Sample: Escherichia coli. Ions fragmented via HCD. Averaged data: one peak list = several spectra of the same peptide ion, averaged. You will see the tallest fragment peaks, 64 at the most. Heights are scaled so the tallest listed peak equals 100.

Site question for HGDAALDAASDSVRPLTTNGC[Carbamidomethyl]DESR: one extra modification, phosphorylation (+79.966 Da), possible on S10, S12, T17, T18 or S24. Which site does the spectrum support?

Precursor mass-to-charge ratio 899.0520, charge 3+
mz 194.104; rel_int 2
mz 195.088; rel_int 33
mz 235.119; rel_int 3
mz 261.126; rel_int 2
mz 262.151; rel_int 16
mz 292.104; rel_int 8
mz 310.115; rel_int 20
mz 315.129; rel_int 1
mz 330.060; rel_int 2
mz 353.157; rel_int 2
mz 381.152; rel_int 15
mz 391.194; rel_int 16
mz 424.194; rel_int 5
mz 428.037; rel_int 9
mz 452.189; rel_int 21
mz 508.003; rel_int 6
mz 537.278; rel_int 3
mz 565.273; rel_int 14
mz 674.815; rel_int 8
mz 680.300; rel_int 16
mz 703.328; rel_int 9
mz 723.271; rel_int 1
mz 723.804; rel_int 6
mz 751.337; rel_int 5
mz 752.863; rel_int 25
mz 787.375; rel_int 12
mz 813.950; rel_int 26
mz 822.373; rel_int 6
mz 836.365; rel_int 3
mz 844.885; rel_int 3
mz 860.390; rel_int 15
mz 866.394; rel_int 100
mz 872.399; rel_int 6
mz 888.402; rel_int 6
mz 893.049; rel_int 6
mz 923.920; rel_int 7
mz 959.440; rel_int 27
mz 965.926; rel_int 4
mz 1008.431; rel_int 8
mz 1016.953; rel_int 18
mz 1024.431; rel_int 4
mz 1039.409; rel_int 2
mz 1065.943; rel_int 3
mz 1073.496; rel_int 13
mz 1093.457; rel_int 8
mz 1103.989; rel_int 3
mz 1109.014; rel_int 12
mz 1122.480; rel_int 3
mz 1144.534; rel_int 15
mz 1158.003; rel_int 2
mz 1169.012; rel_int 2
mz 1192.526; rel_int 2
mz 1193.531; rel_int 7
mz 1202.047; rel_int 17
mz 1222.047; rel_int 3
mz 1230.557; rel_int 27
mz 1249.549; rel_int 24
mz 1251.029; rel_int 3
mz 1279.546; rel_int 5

Modification at S12 explains y14^2 at 836.365 and b11 at 1024.431; modification at S10 does not. Ion evidence (y12^2 at 703.328, y13^2 at 752.863 and y11 at 1249.549) fits S12, not T17. The modification must be on S12, not on T18, to fit y12^2 at 703.328, y13^2 at 752.863 and y11 at 1249.549. The site is S12, that is, HGDAALDAASDS[Phospho]VRPLTTNGC[Carbamidomethyl]DESR.

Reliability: very high
Peak annotations:
b2 195.088
y2 262.151
b3-18 292.104
b3 310.115
internal GDAA 315.129
a4 353.157
b4 381.152
y3 391.194
a5 424.194
b5 452.189
a6 537.278
b6 565.273
b14-98^2 674.815
b7 680.300
y12^2 703.328
y6 723.271
b14^2 723.804
b8 751.337
y13^2 752.863
y14-98^2 787.375
b9 822.373
y14^2 836.365
y15-98^2 844.885
p-98^3 866.394
y16-98^2 888.402
p-18^3 893.049
y17-98^2 923.920
y18-98^2 959.440
y18^2 1008.431
y19-98^2 1016.953
b11 1024.431
y9 1039.409
y19^2 1065.943
y20-98^2 1073.496
b12-98 1093.457
b22-98^2 1103.989
y21-98^2 1109.014
y20^2 1122.480
y22-98^2 1144.534
y21^2 1158.003
b13-98 1192.526
y22^2 1193.531
y23-98^2 1202.047
y24-98^2 1230.557
y11 1249.549
y23^2 1251.029
y24^2 1279.546